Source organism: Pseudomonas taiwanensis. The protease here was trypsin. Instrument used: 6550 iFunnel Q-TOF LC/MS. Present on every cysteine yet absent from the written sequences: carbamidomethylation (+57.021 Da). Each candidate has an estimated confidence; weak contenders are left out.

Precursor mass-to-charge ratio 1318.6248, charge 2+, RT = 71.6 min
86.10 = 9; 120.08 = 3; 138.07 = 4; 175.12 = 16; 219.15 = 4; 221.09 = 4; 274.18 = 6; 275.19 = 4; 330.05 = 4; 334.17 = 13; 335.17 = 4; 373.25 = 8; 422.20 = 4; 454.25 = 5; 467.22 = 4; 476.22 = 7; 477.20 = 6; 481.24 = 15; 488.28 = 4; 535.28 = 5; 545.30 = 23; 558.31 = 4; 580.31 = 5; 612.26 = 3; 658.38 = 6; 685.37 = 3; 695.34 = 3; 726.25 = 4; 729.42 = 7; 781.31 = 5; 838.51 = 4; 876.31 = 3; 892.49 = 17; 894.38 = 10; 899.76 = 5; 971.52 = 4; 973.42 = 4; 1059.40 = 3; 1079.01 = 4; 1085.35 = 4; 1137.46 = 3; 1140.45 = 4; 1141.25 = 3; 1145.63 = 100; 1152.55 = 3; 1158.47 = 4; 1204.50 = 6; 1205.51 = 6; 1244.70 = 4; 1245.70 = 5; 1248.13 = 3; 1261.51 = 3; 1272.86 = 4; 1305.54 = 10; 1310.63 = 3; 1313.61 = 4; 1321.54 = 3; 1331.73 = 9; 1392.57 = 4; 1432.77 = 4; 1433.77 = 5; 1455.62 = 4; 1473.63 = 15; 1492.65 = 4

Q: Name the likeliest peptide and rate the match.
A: GYIFVDDYCATSVPGVYAIGDVVR
Certainty: 99%
Other candidates: none

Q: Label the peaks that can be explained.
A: 1145.63: y11, 545.30: y5, 892.49: y8, 175.12: y1, 1473.63: b13-H2O, 481.24: b4, 334.17: b3, 1305.54: b11, 1331.73: y13, 86.10: imm L/I, 373.25: y3, 729.42: y7, 274.18: y2, 658.38: y6, 477.20: internal FVDD, 1205.51: b10 M+1, 1204.50: b10, 1245.70: y12 M+1, 580.31: b5, 1433.77: y14 M+1, 973.42: b8, 221.09: b2, 488.28: y4, 1432.77: y14, 1392.57: b12, 1244.70: y12, 120.08: imm F, 695.34: b6

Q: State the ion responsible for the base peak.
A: The identity of the m/z 1145.63 peak is y11: the last 11 residues (PGVYAIGDVVR), charge 1+.

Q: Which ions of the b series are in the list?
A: b2, b3, b4, b5, b6, b8, b10, b11 and b12.

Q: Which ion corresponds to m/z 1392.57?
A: The m/z 1392.57 peak is b12, meaning the first 12 residues (GYIFVDDYCATS), charge 1+.